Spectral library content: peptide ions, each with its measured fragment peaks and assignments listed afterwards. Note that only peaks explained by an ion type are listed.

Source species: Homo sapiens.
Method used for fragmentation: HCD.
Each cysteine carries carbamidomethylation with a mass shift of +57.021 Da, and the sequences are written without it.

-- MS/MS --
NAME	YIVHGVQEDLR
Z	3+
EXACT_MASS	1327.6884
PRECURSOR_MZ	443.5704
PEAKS
175.119 | 31 = y1
237.134 | 29 = internal-VH
249.160 | 45 = a2
288.203 | 100 = y2
294.155 | 11 = internal-VHG
403.231 | 17 = y3
468.732 | 11 = y8-NH3++
477.244 | 48 = y8++
526.780 | 16 = y9++
583.321 | 13 = y10++
643.308 | 11 = y5-NH3
660.332 | 26 = y5
799.395 | 17 = y7-NH3
816.421 | 71 = y7
953.481 | 11 = y8
Match confidence: 0.99

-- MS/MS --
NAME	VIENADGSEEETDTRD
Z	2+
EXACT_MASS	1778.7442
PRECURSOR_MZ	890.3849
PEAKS
102.055 | 44 = Imm-E
185.165 | 100 = a2
187.070 | 10 = internal-AD
199.070 | 12 = internal-SE-H2O
213.160 | 56 = b2
217.080 | 16 = internal-SE
226.081 | 15 = internal-EN-H2O
231.098 | 12 = internal-ET
241.082 | 32 = internal-EE-H2O
244.092 | 18 = internal-EN
259.091 | 32 = internal-EE
290.144 | 9 = y2
315.129 | 12 = internal-ENA
391.192 | 97 = y3
736.311 | 30 = y6
865.351 | 18 = y7
994.386 | 13 = y8
1081.438 | 39 = y9
1138.450 | 62 = y10
1253.473 | 86 = y11
1324.506 | 47 = y12
1438.548 | 14 = y13
1567.570 | 11 = y14
Match confidence: 0.99

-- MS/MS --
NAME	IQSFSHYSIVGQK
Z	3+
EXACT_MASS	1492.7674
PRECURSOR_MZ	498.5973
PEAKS
110.072 | 23 = Imm-H
120.081 | 48 = Imm-F
129.102 | 37 = y1-H2O
130.086 | 18 = y1-NH3
136.075 | 17 = Imm-Y
147.113 | 39 = y1
207.113 | 33 = internal-SF-CO
225.097 | 16 = internal-SH
225.122 | 16 = b2-NH3
235.106 | 18 = internal-SF
242.150 | 31 = b2
332.192 | 45 = y3
431.263 | 32 = y4
466.252 | 30 = y8++
509.769 | 27 = y9++
583.300 | 16 = y10++
626.818 | 100 = y11++
631.378 | 48 = y6
681.844 | 35 = y12-H2O++
682.336 | 94 = b6-H2O
690.846 | 15 = y12++
691.342 | 15 = y12++ M+1
794.440 | 58 = y7
931.496 | 15 = y8
1018.530 | 27 = y9
Match confidence: 0.99

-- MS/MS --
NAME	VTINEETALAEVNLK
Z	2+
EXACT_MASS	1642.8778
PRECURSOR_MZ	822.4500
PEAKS
173.128 | 22 = a2
183.113 | 22 = b2-H2O
201.124 | 59 = b2
228.134 | 20 = internal-IN
244.093 | 54 = internal-NE
296.198 | 26 = b3-H2O
357.176 | 29 = internal-INE
374.240 | 59 = y3
473.308 | 20 = y4
602.355 | 21 = y5
673.389 | 88 = y6
786.475 | 53 = y7
857.515 | 62 = y8
958.561 | 100 = y9
1087.602 | 58 = y10
1216.630 | 22 = y11
1330.690 | 77 = y12
Match confidence: 0.99

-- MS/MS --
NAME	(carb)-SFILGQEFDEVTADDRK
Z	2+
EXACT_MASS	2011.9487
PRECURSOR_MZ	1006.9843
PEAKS
120.081 | 60 = Imm-F
233.165 | 5 = internal-FI-CO
260.103 | 100 = b2-H2O
261.159 | 7 = internal-FI
278.113 | 63 = b2
299.172 | 5 = internal-LGQ
303.213 | 16 = y2
315.129 | 5 = internal-GQE
363.202 | 18 = a3
391.197 | 59 = b3
418.240 | 30 = y3
504.281 | 13 = b4
533.269 | 5 = y4
604.305 | 10 = y5
705.353 | 26 = y6
804.424 | 10 = y7
933.466 | 19 = y8
1048.488 | 10 = y9
1195.556 | 21 = y10
1324.605 | 17 = y11
1492.659 | 5 = y13-NH3
1509.680 | 30 = y13
1622.760 | 10 = y14
Match confidence: 0.99